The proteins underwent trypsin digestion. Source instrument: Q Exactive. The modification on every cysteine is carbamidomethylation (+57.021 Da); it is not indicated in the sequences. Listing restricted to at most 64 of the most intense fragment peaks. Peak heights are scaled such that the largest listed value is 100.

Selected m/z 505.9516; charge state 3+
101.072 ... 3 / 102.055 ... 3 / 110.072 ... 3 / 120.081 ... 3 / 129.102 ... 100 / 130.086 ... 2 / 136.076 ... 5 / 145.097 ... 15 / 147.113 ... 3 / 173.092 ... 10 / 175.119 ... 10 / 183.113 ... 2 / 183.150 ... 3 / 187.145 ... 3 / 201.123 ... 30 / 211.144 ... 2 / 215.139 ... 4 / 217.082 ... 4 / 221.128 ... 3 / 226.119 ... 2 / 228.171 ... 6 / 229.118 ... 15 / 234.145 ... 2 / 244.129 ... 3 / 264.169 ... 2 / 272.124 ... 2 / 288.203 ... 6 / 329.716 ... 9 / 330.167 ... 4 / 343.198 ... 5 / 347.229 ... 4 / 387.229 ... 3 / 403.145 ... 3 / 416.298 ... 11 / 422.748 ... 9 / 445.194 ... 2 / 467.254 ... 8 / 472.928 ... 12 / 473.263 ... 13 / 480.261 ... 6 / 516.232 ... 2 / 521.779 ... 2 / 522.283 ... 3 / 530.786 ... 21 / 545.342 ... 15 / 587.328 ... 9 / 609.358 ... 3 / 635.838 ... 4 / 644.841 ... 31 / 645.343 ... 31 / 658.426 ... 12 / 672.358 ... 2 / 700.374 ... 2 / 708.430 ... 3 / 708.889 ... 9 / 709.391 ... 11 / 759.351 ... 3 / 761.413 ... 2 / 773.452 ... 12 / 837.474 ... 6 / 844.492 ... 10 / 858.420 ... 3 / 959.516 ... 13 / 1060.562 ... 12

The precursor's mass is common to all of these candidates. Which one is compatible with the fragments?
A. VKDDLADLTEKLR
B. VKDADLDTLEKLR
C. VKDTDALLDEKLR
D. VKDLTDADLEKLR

Select D (VKDLTDADLEKLR).

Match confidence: 99%
What each peak is:
- 645.343: y11++ 13C
- 644.841: y11++
- 201.123: internal DL-CO
- 530.786: y9++
- 229.118: internal DL
- 545.342: y4
- 959.516: y8
- 473.263: y12+++ 13C
- 658.426: y5
- 472.928: y12+++
- 773.452: y6
- 1060.562: y9
- 416.298: y3
- 709.391: y12++ 13C
- 844.492: y7
- 175.119: y1
- 708.889: y12++
- 422.748: y7++
- 587.328: y10++
- 329.716: y5++
- 228.171: b2
- 288.203: y2
- 480.261: y8++
- 343.198: b3
- 215.139: internal LT
- 330.167: internal DLT
- 635.838: y11-H2O++
- 217.082: internal TD
- 187.145: internal LT-CO
- 403.145: internal TDAD
- 387.229: y6++
- 858.420: b8
- 102.055: imm E
- 522.283: y9-H2O++ 13C
- 244.129: internal KD
- 700.374: y12-NH3++
- 211.144: b2-NH3
- 521.779: y9-H2O++
- 445.194: internal DLTD
- 672.358: b6
- 264.169: y4-H2O++